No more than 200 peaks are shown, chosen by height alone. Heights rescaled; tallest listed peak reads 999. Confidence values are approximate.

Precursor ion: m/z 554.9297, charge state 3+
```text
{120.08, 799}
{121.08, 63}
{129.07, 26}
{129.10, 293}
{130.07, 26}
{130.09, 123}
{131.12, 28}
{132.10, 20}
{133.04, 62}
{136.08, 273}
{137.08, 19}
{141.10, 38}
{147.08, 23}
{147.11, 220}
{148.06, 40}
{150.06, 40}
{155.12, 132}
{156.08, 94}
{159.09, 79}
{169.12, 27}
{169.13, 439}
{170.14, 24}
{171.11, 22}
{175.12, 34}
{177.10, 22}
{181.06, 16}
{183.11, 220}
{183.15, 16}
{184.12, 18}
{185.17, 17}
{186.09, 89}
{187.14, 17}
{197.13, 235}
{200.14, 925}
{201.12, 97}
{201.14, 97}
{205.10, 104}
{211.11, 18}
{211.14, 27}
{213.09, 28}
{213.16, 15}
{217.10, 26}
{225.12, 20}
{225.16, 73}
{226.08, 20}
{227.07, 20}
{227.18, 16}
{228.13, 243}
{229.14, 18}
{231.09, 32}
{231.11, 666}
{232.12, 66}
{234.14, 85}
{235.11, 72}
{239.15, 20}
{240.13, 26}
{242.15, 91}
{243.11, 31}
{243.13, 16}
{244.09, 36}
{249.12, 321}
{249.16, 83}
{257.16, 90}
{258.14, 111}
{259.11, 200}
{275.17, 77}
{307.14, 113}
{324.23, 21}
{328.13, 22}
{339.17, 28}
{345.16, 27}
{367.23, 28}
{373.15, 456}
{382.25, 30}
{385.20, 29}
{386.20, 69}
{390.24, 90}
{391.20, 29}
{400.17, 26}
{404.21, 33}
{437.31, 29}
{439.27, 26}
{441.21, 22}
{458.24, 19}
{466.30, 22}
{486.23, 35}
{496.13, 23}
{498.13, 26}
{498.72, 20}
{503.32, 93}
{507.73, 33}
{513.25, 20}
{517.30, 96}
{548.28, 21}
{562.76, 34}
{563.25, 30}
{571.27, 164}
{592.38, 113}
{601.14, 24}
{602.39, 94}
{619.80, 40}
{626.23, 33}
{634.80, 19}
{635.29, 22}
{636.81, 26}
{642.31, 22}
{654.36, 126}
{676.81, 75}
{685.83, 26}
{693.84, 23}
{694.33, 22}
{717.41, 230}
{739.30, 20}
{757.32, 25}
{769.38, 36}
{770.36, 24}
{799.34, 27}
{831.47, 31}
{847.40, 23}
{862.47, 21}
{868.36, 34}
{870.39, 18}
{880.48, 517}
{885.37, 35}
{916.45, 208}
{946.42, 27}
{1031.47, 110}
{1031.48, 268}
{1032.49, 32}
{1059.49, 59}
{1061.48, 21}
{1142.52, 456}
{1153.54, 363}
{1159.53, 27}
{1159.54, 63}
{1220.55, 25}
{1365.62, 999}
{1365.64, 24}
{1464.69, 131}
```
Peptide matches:
1) EFNLQDFDHLEQK - 0.99
Elemental formula: C74H107N19O25; Error: -0.8 ppm; Share of listed intensity explained: 33%; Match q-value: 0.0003; Protein's organism: Nematostella vectensis; Residues whose order the peaks leave open: E1-F2
Peak assignments: imm(F) = 120.08, imm(F) 13C = 121.08, y1-H2O = 129.10, y1-NH3 = 130.09, y1 = 147.11, a2 = 249.12, y2-H2O = 257.16, y2-NH3 = 258.14, b2-H2O = 259.11, y2 = 275.17, b3-H2O = 373.15, y6++ = 385.20, y3-H2O = 386.20, y3 = 404.21, b4-H2O = 486.23, y8-NH3++ = 507.73, y4 = 517.30, y9-H2O++ = 571.27, y10++ = 636.81, y5 = 654.36, y11++ = 693.84, y6 = 769.38, y7 = 916.45, y8 = 1031.48, y8 13C = 1032.49, y9-NH3 = 1142.52, y9 = 1159.54

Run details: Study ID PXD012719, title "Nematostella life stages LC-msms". Material from Nematostella vectensis was analysed. Protein cleavage by trypsin. The instrument was Q Exactive. Processing: isotope clusters collapsed and converted to charge 1; other peaks left as measured.